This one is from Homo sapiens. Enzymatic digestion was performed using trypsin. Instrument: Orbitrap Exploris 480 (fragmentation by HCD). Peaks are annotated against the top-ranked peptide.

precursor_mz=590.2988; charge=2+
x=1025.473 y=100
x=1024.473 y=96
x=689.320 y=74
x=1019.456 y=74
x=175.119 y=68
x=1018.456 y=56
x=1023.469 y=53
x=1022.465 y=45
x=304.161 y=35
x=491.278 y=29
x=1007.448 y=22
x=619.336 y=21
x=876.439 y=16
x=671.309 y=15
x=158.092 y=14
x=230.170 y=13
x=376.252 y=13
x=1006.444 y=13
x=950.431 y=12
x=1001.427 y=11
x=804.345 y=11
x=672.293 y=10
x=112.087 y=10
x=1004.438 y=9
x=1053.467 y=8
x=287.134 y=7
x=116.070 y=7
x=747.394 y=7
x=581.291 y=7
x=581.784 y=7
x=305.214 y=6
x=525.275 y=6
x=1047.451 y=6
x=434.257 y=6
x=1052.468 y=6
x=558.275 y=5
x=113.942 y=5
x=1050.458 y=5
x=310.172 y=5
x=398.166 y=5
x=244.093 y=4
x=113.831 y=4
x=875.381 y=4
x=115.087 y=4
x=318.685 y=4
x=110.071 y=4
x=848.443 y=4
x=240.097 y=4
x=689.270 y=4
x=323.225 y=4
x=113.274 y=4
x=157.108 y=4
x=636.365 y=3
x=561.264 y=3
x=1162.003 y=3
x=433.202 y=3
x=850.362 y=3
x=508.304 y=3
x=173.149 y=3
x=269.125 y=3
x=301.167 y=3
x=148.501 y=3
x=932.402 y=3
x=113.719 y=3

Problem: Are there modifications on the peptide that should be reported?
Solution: Yes, this peptide has a TMTpro tag on the N-terminus.

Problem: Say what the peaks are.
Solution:
689.320 → y5
175.119 → y1
304.161 → y2
491.278 → b2
619.336 → b3
876.439 → b5
671.309 → y5-H2O
158.092 → y1-NH3
376.252 → b1
804.345 → y6
672.293 → y5-NH3
112.087 → Imm-R-NH3
287.134 → y2-NH3
747.394 → b4
581.291 → parent-H2O^2+
581.784 → parent-NH3^2+
305.214 → cleaved tag
848.443 → a5
157.108 → y1-H2O
561.264 → y4
433.202 → y3

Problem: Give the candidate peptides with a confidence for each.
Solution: [TMTpro]-ADQQEER
ID confidence: almost certain, 99%

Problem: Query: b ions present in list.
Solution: b1, b2, b3, b4 and b5.

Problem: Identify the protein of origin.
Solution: ATP-dependent RNA helicase DDX24 (DDX24, Q9GZR7), residues 773 to 779.

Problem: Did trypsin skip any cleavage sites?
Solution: None.